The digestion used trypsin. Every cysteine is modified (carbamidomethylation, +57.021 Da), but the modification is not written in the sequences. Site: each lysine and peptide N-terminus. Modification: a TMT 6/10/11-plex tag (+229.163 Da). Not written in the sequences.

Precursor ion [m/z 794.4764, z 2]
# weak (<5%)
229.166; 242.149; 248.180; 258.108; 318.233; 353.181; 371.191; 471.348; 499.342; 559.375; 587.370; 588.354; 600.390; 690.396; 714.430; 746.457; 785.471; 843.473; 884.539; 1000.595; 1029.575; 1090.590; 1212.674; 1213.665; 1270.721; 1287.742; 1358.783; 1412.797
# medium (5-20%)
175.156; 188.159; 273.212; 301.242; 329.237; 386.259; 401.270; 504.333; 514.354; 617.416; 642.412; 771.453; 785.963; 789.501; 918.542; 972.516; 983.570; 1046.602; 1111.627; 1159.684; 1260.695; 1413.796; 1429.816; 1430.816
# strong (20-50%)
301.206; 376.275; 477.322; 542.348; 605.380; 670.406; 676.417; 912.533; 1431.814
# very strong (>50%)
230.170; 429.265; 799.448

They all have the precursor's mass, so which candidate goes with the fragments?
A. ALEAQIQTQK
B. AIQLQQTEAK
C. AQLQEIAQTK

C (AQLQEIAQTK). The b and y ions that match come to 7 for A, 6 for B and 18 for C.

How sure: 99%
Assigned peaks: 230.170 (intact tag) | 242.149 (internal QL) | 258.108 (internal QE) | 273.212 (a1) | 301.206 (b1) | 353.181 (internal LQE-H2O) | 371.191 (internal LQE) | 376.275 (y1) | 401.270 (a2) | 429.265 (b2) | 477.322 (y2) | 514.354 (a3) | 542.348 (b3) | 587.370 (y3-H2O) | 588.354 (y3-NH3) | 605.380 (y3) | 642.412 (a4) | 670.406 (b4) | 676.417 (y4) | 771.453 (a5) | 785.471 (precursor-H2O++) | 785.963 (precursor-NH3++) | 789.501 (y5) | 799.448 (b5) | 884.539 (a6) | 912.533 (b6) | 918.542 (y6) | 983.570 (b7) | 1029.575 (y7-NH3) | 1046.602 (y7) | 1111.627 (b8) | 1159.684 (y8) | 1212.674 (b9) | 1270.721 (y9-NH3) | 1287.742 (y9)
Probable second peptide in the scan: VGLTNEELQK, charge 2, m/z 794.97; its peaks: 386.259 (b2) | 499.342 (b3) | 504.333 (y2) | 600.390 (b4) | 617.416 (y3) | 714.430 (b5) | 746.457 (y4) | 843.473 (b6) | 972.516 (b7) | 1090.590 (y7) | 1213.665 (b9) | 1260.695 (y9)